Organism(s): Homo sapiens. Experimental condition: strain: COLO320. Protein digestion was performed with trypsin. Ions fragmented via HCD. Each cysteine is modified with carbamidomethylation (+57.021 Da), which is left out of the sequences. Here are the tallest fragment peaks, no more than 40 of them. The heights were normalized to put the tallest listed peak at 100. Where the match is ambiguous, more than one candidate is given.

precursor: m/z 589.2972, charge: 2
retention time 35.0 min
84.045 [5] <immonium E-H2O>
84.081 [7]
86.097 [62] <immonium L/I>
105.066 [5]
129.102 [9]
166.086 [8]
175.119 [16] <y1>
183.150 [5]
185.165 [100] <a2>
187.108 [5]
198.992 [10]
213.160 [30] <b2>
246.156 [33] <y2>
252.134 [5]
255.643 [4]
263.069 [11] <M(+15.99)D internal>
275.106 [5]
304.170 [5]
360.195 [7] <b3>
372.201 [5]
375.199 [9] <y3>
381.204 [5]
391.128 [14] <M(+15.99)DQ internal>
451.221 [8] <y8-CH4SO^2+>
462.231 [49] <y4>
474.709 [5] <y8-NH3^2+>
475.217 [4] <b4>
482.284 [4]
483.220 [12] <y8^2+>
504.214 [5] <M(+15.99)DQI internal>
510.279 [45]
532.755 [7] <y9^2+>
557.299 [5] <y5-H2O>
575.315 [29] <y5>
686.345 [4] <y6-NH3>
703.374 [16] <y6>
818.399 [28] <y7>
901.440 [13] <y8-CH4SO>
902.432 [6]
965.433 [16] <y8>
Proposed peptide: LVM(+15.99)DQISEAR
Confidence: 99%
Molecular formula: C48H84N14O18S | Monoisotopic mass: 1176.5809 Da | Precursor mass error: -0.9 ppm | Matched intensity: 79% | Bonds covered: 9 of 9 | Protein: Histone deacetylase complex subunit SAP130 (SAP130, Q9H0E3) | Taxon: Homo sapiens | Neutral mass: 1176.580 Da